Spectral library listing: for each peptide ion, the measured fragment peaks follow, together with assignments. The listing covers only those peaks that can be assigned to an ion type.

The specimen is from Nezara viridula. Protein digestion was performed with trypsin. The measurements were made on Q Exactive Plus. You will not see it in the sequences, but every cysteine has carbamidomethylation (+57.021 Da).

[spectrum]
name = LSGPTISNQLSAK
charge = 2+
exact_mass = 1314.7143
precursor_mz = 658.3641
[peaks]
1202.64 | 109 [y12]
1115.60 | 203 [y11]
1058.59 | 104 [y10]
961.53 | 222 [y9]
860.48 | 362 [y8]
747.40 | 999 [y7]
660.37 | 124 [y6]
649.36 | 71 [prec-H2O^2]
592.82 | 65 [y12-H2O^2]
558.31 | 157 [y11^2]
551.32 | 41 [b6-H2O]
529.80 | 393 [y10^2]
520.79 | 38 [y10-H2O^2]
472.26 | 160 [y9-H2O^2]
456.25 | 60 [b5]
438.24 | 160 [b5-H2O]
418.27 | 66 [y4]
305.18 | 198 [y3]
256.13 | 145 [internal-GPT]
240.13 | 76 [b3-H2O]
238.12 | 75 [internal-GPT-H2O]
218.15 | 85 [y2]
201.12 | 93 [b2]
199.11 | 73 [internal-PT]
183.11 | 23 [b2-H2O]
181.10 | 39 [internal-PT-H2O]
173.13 | 98 [a2]
171.11 | 48 [internal-PT-CO]
159.08 | 51 [internal-SA]
155.08 | 89 [internal-GP]
147.11 | 111 [y1]
130.09 | 39 [y1-NH3]
129.10 | 85 [y1-H2O]
127.09 | 96 [internal-GP-CO]
Confidence: secure, 99%

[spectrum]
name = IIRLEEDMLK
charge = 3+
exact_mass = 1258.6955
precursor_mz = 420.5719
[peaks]
1000.51 | 167 [b8]
972.51 | 73 [a8]
869.47 | 62 [b7]
859.42 | 43 [y7-H2O]
764.35 | 19 [y6]
635.31 | 58 [y5]
625.40 | 46 [b5]
573.81 | 999 [y9^2]
564.81 | 83 [y9-H2O^2]
517.27 | 340 [y8^2]
512.32 | 66 [internal-IRLE]
506.26 | 68 [y4]
391.24 | 139 [y3]
270.19 | 41 [internal-IR]
260.20 | 124 [y2]
247.07 | 18 [internal-DM]
227.18 | 49 [b2]
199.18 | 236 [a2]
147.11 | 472 [y1]
130.09 | 291 [y1-NH3]
129.10 | 342 [y1-H2O]
104.05 | 181 [immonium M]
102.06 | 102 [immonium E]
Confidence: secure, 99%

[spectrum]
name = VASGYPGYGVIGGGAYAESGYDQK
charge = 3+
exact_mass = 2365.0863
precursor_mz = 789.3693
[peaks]
1415.64 | 169 [y14]
1306.64 | 230 [b15]
1302.56 | 614 [y13]
1245.54 | 229 [y12]
1235.60 | 108 [b14]
1188.52 | 113 [y11]
1131.49 | 118 [y10]
1064.53 | 131 [b11]
1060.45 | 617 [y9]
951.45 | 418 [b10]
944.94 | 222 [y19^2]
933.44 | 121 [b10-H2O]
897.39 | 999 [y8]
852.39 | 318 [b9]
834.38 | 91 [b9-H2O]
826.36 | 662 [y7]
809.32 | 78 [y7-NH3]
808.34 | 169 [y7-H2O]
795.36 | 78 [b8]
697.31 | 759 [y6]
632.30 | 83 [b7]
610.28 | 331 [y5]
587.32 | 244 [internal-PGYGVI]
553.26 | 148 [y4]
478.23 | 317 [b5]
474.23 | 397 [internal-PGYGV]
460.22 | 76 [b5-H2O]
450.23 | 288 [a5]
390.20 | 255 [y3]
379.16 | 143 [internal-ASGY]
375.16 | 161 [internal-GYPG]
318.14 | 89 [internal-GYP]
308.12 | 134 [internal-SGY]
275.17 | 321 [y2]
258.14 | 244 [b3]
257.16 | 157 [y2-H2O]
243.11 | 102 [internal-GGGA]
235.11 | 159 [internal-AY]
207.11 | 158 [internal-AY-CO]
172.07 | 121 [internal-GGG]
171.11 | 186 [b2]
Confidence: secure, 99%

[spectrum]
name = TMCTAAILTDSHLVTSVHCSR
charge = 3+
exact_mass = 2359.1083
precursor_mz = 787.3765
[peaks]
1611.78 | 131 [y14]
1498.70 | 162 [y13]
1397.65 | 115 [y12]
1282.63 | 206 [y11]
1195.60 | 146 [y10]
1064.52 | 823 [y19^2]
1058.54 | 319 [y9]
1056.01 | 184 [y19-H2O^2 M+1]
1055.51 | 127 [y19-H2O^2]
984.50 | 662 [y18^2]
975.49 | 115 [y18-H2O^2]
945.46 | 587 [y8]
933.98 | 687 [y17^2]
898.46 | 801 [y16^2]
889.95 | 67 [y16-NH3^2]
862.94 | 564 [y15^2]
846.39 | 673 [y7]
806.40 | 726 [y14^2]
797.40 | 84 [y14-H2O^2]
749.86 | 530 [y13^2]
745.34 | 220 [y6]
710.01 | 72 [y19^3]
699.83 | 102 [y12^2 M+1]
699.33 | 97 [y12^2]
658.31 | 109 [y5]
641.82 | 180 [y11^2]
618.24 | 113 [b6-H2O]
598.30 | 68 [y10^2]
559.24 | 330 [y4]
422.18 | 125 [y3]
404.16 | 284 [internal-CTAA]
401.24 | 75 [internal-LVTS]
393.12 | 203 [b3]
333.12 | 176 [internal-CTA]
330.16 | 71 [internal-LTD]
315.11 | 147 [internal-CTA-H2O]
262.09 | 166 [internal-CT]
244.13 | 79 [internal-TAA]
244.07 | 78 [internal-CT-H2O]
234.09 | 111 [internal-CT-CO]
233.09 | 429 [b2]
205.10 | 999 [a2]
175.12 | 68 [y1]
Confidence: secure, 99%

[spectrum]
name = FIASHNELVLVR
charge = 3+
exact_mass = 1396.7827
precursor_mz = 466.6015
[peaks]
979.56 | 33 [y8]
912.45 | 19 [b8]
842.51 | 393 [y7]
825.48 | 27 [y7-NH3]
799.37 | 38 [b7]
728.47 | 156 [y6]
625.86 | 119 [y11^2]
599.42 | 135 [y5]
569.32 | 447 [y10^2]
560.81 | 90 [y10-NH3^2]
560.32 | 76 [y10-H2O^2]
533.80 | 173 [y9^2]
525.29 | 34 [y9-NH3^2]
524.79 | 26 [y9-H2O^2]
490.29 | 399 [y8^2]
486.34 | 185 [y4]
481.78 | 50 [y8-NH3^2]
410.18 | 48 [internal-ASHN]
387.27 | 151 [y3]
339.14 | 18 [internal-SHN]
296.13 | 84 [internal-ASH]
278.12 | 66 [internal-ASH-H2O]
274.19 | 57 [y2]
261.16 | 82 [b2]
257.16 | 26 [y2-NH3]
252.11 | 57 [internal-HN]
233.16 | 667 [a2]
225.10 | 74 [internal-SH]
213.16 | 21 [internal-LV]
197.10 | 18 [internal-SH-CO]
185.16 | 27 [internal-LV-CO]
175.12 | 149 [y1]
120.08 | 999 [immonium F]
110.07 | 243 [immonium H]
Confidence: secure, 99%